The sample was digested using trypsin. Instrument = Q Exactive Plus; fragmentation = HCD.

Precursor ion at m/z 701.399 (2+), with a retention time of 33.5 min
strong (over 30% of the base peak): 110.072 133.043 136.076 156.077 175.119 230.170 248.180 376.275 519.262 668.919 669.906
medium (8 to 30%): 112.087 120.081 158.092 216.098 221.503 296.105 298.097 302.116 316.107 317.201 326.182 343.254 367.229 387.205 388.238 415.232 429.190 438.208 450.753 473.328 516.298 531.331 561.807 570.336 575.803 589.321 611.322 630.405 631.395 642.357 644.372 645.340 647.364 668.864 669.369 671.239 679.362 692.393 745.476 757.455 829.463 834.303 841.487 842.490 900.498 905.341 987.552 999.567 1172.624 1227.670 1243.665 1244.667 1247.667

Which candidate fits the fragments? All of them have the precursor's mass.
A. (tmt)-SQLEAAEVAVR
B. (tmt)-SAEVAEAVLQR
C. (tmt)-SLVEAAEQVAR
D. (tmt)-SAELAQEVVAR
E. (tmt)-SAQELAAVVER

E - (tmt)-SAQELAAVVER. In terms of matched b and y ions, the counts are 5 for A, 4 for B, 3 for C, 5 for D and 11 for E.

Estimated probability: 99%
Fragment assignments: 112.087 imm. R-NH3; 158.092 y(1)-NH3; 175.119 y(1); 230.170 tag ion; 317.201 b(1); 388.238 b(2); 516.298 b(3); 644.372 y(6); 645.340 b(4); 692.393 precursor-H2O^2+; 757.455 y(7); 829.463 b(6); 900.498 b(7); 999.567 b(8); 1227.670 b(10)